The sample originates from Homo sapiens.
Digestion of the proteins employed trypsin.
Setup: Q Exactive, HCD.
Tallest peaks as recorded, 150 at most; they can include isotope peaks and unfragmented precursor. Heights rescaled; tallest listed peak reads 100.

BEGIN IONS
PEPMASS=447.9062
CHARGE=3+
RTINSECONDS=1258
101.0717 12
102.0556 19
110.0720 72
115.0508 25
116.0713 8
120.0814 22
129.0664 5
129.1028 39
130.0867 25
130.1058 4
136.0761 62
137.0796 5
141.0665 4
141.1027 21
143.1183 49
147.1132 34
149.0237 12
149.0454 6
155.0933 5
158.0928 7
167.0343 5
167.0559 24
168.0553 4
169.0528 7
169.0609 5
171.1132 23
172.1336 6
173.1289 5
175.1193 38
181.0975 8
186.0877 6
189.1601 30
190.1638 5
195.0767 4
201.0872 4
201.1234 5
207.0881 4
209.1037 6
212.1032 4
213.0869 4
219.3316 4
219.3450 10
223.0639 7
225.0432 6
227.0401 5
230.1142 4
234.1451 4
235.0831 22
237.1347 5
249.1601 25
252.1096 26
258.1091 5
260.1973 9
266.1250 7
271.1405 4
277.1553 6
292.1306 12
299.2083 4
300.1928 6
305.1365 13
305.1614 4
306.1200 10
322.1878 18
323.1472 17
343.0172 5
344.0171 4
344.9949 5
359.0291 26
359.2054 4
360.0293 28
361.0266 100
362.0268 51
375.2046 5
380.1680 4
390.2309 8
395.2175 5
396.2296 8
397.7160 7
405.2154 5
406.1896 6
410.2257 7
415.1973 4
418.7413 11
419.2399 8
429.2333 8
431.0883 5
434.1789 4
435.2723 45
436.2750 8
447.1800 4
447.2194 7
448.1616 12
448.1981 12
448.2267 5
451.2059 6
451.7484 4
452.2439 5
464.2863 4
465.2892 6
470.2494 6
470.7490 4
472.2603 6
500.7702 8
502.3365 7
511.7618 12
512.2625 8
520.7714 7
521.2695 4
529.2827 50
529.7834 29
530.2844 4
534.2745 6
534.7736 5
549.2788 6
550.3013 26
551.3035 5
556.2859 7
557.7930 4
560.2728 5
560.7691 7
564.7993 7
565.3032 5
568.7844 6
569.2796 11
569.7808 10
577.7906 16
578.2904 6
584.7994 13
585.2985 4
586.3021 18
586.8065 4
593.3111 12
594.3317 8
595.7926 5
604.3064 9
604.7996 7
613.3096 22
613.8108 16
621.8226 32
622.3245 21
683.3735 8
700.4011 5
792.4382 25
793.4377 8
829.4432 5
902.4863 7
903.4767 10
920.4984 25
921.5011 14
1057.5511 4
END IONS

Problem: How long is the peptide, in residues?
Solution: 10 residues.

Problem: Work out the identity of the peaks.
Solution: 110.0720 Imm-H, 529.2827 y7^2+, 143.1183 a2, 435.2723 y3, 175.1193 y1, 621.8226 y9^2+, 529.7834 y7^2+ iso1, 550.3013 y4, 792.4382 y5, 920.4984 y6, 171.1132 b2, 120.0814 Imm-F, 613.3096 y9-17^2+, 622.3245 y9^2+ iso1, 322.1878 y2, 586.3021 y8^2+, 323.1472 int(ANH), 577.7906 y8-17^2+, 613.8108 y9-17^2+ iso1, 921.5011 y6 iso1, 101.0717 Imm-Q, 903.4767 y6-17, 436.2750 y3 iso1, 793.4377 y5 iso1, 158.0928 y1-17, 520.7714 y7-17^2+, 902.4863 y6-18, 451.2059 int(ANHQ), 578.2904 y8-17^2+ iso1, 452.2439 y6-17^2+, 551.3035 y4 iso1, 586.8065 y8^2+ iso1, 530.2844 y7^2+ iso2, 380.1680 int(NHQ), 451.7484 y6-18^2+, 521.2695 y7-17^2+ iso1, 305.1614 y2-17, 1057.5511 y7

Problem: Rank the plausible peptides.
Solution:
#1 VANHQK(gg)DLFR (0.99)

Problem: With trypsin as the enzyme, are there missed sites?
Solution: The peptide contains none.

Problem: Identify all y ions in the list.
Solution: y1, y2, y3, y4, y5, y6, y7, y8 and y9.